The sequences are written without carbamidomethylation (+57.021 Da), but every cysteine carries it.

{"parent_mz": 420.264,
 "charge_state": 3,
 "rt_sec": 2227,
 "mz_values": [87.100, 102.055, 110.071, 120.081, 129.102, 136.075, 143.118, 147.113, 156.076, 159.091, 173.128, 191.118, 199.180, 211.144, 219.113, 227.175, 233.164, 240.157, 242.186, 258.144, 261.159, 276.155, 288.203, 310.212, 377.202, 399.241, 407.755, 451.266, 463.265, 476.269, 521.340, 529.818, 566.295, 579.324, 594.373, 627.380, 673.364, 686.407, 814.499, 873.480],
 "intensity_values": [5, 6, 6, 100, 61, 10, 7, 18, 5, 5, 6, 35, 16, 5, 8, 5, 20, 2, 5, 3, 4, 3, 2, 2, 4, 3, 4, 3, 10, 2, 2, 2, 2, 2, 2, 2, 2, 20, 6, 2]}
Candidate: AFIIKPLVTEK
Reliability: near certain, 99%
Modified residues: none; Chemical formula: C61H103N13O15; Theoretical neutral mass: 1257.7697 Da; Intensity explained: 82%; Order not shown by the fragments: P6-L7
What each peak is: 102.055 imm. E | 120.081 imm. F | 129.102 y1-H2O | 147.113 y1 | 191.118 a2 | 199.180 int(II-CO) | 211.144 int(PL) | 219.113 b2 | 227.175 int(II) | 233.164 int(FI-CO) | 242.186 int(IK) | 258.144 y2-H2O | 261.159 int(FI) | 276.155 y2 | 310.212 int(PLV) | 377.202 y3 | 399.241 y7-NH3++ | 407.755 y7++ | 476.269 y4 | 594.373 y10++ | 686.407 y6 | 814.499 y7

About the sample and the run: Digestion protease: trypsin. The mass spectrometer used for acquisition was Q Exactive HF.